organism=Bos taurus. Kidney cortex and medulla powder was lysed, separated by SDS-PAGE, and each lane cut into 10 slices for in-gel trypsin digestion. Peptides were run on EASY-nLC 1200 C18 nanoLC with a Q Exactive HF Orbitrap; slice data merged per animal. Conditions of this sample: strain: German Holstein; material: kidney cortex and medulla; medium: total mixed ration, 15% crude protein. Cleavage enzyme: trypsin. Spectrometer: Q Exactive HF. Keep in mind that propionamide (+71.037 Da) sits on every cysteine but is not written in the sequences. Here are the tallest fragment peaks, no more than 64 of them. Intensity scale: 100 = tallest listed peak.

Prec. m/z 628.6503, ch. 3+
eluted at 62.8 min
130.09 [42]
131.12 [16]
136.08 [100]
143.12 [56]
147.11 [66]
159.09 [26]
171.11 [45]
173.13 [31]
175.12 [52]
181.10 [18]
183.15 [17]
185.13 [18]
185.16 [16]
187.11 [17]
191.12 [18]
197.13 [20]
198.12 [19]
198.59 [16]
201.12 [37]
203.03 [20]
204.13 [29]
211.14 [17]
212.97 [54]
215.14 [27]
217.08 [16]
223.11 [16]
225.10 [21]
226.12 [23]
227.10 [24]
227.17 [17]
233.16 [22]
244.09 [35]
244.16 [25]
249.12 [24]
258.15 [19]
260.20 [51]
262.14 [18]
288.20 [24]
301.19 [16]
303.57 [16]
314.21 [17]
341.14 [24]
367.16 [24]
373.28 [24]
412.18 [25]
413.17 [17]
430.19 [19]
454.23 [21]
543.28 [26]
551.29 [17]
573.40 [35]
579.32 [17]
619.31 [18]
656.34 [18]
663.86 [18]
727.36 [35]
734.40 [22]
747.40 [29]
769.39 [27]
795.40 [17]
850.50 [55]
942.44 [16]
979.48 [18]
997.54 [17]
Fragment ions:
  130.09 y1-NH3
  136.08 immonium Y
  147.11 y1
  244.09 b2
  260.20 y2
  314.21 internal VIT
  373.28 y3
  412.18 b4-H2O
  413.17 b4-NH3
  430.19 b4
  543.28 b5
  573.40 y5
  850.50 y7
  997.54 y8
Likeliest peptide: QDSVITDQM(ox)NYSLLLK
Probability: 99%
Chemical formula: C81H134N20O29S
Precursor error: -2.9 ppm
Explained intensity: 31%
Bonds covered: 9 of 15
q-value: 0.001
Order not shown by the fragments: Q1-D2, S3-V4, T6-Q8, N10-Y11, S12-L13